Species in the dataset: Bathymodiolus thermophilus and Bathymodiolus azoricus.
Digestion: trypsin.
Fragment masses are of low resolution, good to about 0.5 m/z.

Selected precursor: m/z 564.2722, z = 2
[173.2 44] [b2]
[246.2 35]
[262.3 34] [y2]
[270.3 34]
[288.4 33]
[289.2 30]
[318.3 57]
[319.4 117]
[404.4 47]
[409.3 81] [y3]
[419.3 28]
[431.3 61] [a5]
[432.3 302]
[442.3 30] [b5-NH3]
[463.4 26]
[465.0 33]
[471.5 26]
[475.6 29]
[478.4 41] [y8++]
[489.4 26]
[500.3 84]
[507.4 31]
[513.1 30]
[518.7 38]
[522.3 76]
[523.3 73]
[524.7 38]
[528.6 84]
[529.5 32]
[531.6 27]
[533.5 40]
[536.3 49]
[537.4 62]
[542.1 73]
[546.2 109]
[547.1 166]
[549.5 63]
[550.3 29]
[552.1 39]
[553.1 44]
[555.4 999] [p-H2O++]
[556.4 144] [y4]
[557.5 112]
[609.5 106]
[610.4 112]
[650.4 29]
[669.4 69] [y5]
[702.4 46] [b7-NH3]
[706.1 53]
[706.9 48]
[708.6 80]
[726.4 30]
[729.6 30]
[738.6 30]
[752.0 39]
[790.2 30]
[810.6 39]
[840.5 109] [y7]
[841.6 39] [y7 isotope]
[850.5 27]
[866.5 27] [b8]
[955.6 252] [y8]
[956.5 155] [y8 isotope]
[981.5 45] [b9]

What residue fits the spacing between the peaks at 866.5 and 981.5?
The spacing of 115.0 matches aspartate (D), whose residue mass is 115.0.

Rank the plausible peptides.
{"ATDGNLFFDK": 0.99}

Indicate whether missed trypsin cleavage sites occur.
No missed sites.

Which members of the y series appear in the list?
y2, y3, y4, y5, y7 and y8.

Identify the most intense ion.
The signal at m/z 555.4 corresponds to p-H2O++, namely the whole peptide after loss of water.

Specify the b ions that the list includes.
b2, b8 and b9.